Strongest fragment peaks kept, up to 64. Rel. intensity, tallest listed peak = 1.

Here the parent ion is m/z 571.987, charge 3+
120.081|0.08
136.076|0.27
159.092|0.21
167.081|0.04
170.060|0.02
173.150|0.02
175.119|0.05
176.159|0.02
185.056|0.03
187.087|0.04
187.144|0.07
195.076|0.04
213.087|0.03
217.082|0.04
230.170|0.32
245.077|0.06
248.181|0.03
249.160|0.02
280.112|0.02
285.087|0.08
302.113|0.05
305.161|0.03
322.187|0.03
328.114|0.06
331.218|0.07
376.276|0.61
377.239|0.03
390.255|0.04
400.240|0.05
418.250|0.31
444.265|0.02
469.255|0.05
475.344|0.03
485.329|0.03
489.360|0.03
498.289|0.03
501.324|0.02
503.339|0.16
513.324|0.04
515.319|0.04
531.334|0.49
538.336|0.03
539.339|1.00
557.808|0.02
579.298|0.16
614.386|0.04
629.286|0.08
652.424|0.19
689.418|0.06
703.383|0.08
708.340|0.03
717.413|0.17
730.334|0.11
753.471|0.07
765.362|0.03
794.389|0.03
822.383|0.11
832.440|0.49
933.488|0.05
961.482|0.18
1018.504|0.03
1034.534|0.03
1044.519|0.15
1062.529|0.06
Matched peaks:
  539.34 y2
  376.28 y1
  832.44 b5
  531.33 b3
  230.17 intact tag
  418.25 b2
  136.08 Y immonium
  159.09 W immonium
  652.42 y3
  961.48 b6
  717.41 b4
  503.34 a3
  1044.52 b7-H2O
  753.47 y4
  331.22 b1
  245.08 internal DE
  1062.53 b7
  689.42 a4
  400.24 b2-H2O
  302.11 internal WD
  933.49 a6
  217.08 internal DE-CO
  513.32 b3-H2O
  390.26 a2
  377.24 y4²⁺
  1034.53 a7
Ranking:
- (tmt)-TSIWDETLYK(tmt), 99%
Modified residues: a TMT 6/10/11-plex tag on the N-terminus and a TMT 6/10/11-plex tag on K10
Chemical formula: C74[13C]8H126N14[15N]2O23
Monoisotopic mass: 1712.9391 Da
Intensity explained: 75%
Bonds covered: 9 of 9
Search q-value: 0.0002
Neutral mass: 1712.939 Da

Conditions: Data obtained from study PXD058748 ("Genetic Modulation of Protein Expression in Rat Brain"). Biological source: Rattus norvegicus. Sample details: material: whole brain. The sample was digested using trypsin. MS2 spectra: HCD, acquired on Orbitrap Fusion.